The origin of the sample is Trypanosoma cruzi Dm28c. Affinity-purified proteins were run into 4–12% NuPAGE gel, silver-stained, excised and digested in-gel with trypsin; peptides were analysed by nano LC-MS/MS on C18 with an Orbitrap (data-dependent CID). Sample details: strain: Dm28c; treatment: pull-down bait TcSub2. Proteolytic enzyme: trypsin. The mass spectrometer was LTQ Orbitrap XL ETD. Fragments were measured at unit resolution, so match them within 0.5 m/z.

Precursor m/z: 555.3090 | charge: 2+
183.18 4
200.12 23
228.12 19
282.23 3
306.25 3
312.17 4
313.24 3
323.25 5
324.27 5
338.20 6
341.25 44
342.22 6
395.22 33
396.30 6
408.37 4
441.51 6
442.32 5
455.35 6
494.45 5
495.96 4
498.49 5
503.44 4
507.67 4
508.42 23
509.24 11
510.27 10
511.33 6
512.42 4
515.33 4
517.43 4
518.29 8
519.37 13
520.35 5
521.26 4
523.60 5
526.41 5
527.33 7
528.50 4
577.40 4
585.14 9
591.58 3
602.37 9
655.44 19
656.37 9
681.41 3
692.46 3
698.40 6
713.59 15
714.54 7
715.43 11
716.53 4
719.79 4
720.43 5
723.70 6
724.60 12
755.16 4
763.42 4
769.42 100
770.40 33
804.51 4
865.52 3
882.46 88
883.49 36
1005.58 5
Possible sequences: {"NLINFLGYR": "50%", "NLLNFLGYR": "50%"}
Precursor neutral mass: 1108.603 Da
Matched peaks (best match):
338.20 y2 +YR
395.22 y3 +G
508.42 y4 +L
655.44 y5 +F
769.42 y6 +N
882.46 y7 +I
228.12 b2 +NL
341.25 b3 +I
455.35 b4 +N
602.37 b5 +F
715.43 b6 +L
865.52 y7-NH3
323.25 b3-H2O
698.40 b6-NH3
200.12 a2
396.30 y3+i
656.37 y5+i
716.53 b6+i
770.40 y6+i
883.49 y7+i